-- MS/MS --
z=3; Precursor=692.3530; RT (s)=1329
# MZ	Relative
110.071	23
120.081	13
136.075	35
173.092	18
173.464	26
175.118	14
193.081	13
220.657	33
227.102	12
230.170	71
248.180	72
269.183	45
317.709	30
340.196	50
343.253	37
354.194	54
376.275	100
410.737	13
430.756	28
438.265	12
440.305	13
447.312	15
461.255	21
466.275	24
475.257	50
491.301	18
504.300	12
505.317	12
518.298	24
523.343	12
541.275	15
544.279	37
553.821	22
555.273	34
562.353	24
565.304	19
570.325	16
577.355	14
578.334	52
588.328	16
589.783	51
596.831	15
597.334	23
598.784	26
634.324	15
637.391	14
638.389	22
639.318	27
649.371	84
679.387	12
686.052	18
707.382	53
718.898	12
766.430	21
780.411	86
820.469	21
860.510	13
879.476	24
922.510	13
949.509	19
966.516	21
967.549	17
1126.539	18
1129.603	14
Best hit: [TMT6plex]-PGWHIEC[Carbamidomethyl]SVMASDK[TMT6plex] (0.99)
PTMs: a TMT 6/10/11-plex tag on the N-terminus, carbamidomethylation on C7 and a TMT 6/10/11-plex tag on K14
Monoisotopic mass: 2074.0382 Da
Precursor mass error: -0.5 ppm
Share of listed intensity explained: 49%
Bond coverage: 11 of 13
Protein's organism: Chaetomium thermophilum
Stretches of unproven order: P1-W3
Assigned peaks:
  110.07 immonium H
  230.17 intact tag
  354.19 b4²⁺
  376.28 y1
  410.74 b5²⁺
  475.26 b6²⁺
  491.30 y2
  555.27 b7²⁺
  570.33 b3
  578.33 y3
  589.78 b8-H2O²⁺
  598.78 b8²⁺
  639.32 b9-H2O²⁺
  649.37 y4
  679.39 a4
  707.38 b4
  780.41 y5
  820.47 b5
  879.48 y6
  949.51 b6
  966.52 y7
  1126.54 y8

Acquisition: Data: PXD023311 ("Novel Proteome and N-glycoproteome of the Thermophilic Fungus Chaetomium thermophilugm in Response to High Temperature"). The sample is from Thermochaetoides thermophila. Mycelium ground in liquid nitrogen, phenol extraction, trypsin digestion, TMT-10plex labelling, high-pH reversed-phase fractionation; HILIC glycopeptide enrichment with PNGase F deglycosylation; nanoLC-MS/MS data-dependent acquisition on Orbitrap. Sample details: strain: CGMCC 3.17990; material: mycelium; medium: CCM medium; time: 3 days growth; temperature: 30, 50 and 55 °C mixed in one TMT set; fraction: 3. Digestion: trypsin. Data were collected with HCD fragmentation on Q Exactive Plus.